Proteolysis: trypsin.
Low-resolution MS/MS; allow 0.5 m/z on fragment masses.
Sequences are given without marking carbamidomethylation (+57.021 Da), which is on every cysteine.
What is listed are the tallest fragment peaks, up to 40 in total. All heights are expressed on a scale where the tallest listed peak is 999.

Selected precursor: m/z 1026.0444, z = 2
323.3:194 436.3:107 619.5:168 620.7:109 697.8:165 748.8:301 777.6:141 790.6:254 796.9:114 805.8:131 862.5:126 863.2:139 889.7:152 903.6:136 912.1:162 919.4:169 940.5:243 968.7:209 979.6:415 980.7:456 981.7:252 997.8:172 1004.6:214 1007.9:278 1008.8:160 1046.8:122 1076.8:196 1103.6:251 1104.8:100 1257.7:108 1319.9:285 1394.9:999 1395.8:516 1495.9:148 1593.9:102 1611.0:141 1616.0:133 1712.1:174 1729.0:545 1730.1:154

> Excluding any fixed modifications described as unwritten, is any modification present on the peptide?
Yep: a heavy SILAC label on K9 and a heavy SILAC label on K18.

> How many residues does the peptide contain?
18 amino acid residues.

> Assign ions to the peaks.
y3 (323.3), y4 (436.3), b5 (619.5), y8 (777.6), y14²⁺ (790.6), y16²⁺ (912.1), y9 (940.5), y17²⁺ (968.7), y10 (1076.8), b10-NH3 (1257.7), y12 (1319.9), b14 (1616.0), b15-NH3 (1712.1), b15 (1729.0), b15 isotope (1730.1)

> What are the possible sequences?
DIQDFINEK[Label:13C(6)15N(2)]YNGAVIPAK[Label:13C(6)15N(2)], confident